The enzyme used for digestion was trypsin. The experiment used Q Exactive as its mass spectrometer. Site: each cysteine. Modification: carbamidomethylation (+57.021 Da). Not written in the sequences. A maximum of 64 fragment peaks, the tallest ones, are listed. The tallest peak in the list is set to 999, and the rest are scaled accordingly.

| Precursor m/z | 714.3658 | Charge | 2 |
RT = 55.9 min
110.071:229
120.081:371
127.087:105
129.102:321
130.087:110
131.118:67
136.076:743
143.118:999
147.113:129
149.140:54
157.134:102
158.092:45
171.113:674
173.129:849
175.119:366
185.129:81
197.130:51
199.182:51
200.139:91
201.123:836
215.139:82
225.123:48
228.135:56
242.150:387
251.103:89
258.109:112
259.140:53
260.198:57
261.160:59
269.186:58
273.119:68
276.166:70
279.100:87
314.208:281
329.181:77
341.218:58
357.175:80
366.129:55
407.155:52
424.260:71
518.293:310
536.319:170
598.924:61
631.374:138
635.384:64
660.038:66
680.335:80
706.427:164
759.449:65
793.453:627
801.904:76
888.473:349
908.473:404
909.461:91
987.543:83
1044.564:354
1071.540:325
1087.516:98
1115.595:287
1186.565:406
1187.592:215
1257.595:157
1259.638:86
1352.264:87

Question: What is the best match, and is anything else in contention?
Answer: GLADYDSAVFLTR
Conf.: 99%
Lower-ranked matches: none in contention

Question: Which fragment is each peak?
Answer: y(1)+ = 175.119; y(2)+ = 276.166; y(4)+ = 536.319; y(5)+ = 635.384; y(6)+ = 706.427; y(7)+ = 793.453; y(8)+ = 908.473; y(9)+ = 1071.540; y(10)+ = 1186.565; y(11)+ = 1257.595; b(2)+ = 171.113; b(3)+ = 242.150; b(4)+ = 357.175; y(1)-NH3+ = 158.092; y(2)-NH3+ = 259.140; a(2)+ = 143.118; a(4)+ = 329.181; int(LA-CO) = 157.134; int(LA) = 185.129; int(LT) = 215.139; int(FL) = 261.160; int(YDS) = 366.129; immonium F = 120.081; immonium Y = 136.076
Probably mixed in: SLLAGVEQISNAVK (2+, m/z 714.91): y(1)+ = 147.113; b(2)+ = 201.123; b(3)+ = 314.208; y(5)+ = 518.293; y(6)+ = 631.374; y(8)+ = 888.473; y(9)+ = 987.543; y(10)+ = 1044.564; y(11)+ = 1115.595